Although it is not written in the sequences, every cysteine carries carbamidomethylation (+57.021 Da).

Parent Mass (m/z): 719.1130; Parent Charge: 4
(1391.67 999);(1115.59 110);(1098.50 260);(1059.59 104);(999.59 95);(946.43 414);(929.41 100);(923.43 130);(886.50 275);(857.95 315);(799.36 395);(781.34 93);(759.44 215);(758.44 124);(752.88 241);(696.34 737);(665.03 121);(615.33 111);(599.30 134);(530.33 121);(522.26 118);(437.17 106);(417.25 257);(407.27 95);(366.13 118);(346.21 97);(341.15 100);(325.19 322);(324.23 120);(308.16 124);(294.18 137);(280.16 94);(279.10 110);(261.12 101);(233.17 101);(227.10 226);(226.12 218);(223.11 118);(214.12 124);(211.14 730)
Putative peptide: DSENKGPAFVNPLIPENKEEEELFK
Estimated confidence: 90%
Other contenders: -
Molecular formula: C128H197N31O44; Precursor mass error: +3.4 ppm; Intensity explained: 65%; Bonds covered: 8 of 24; Protein: Acyl-coenzyme A thioesterase 9, mitochondrial (Acot9, Q9R0X4); Position in protein: 207-231; Observed mass: 2872.423 Da
Fragment assignments: internal-PL (211.14), internal-VN (214.12), internal-GPA (226.12), internal-PE (227.10), y2 (294.18), internal-PLI (324.23), internal-NPL (325.19), internal-PEN (341.15), y3 (407.27), y11^2 (696.34), y12^2 (752.88), b8-H2O (781.34), b8 (799.36), y14^2 (857.95), y7 (923.43), b9-NH3 (929.41), b9 (946.43), y11 (1391.67)

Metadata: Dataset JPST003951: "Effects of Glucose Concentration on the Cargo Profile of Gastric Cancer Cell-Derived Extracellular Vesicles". The sample was sourced from Mus musculus. Recorded for this sample: strain: GAN-KP gastric cancer cells; material: extracellular vesicles from conditioned medium. For digestion, trypsin was used. Which instrument? Q Exactive.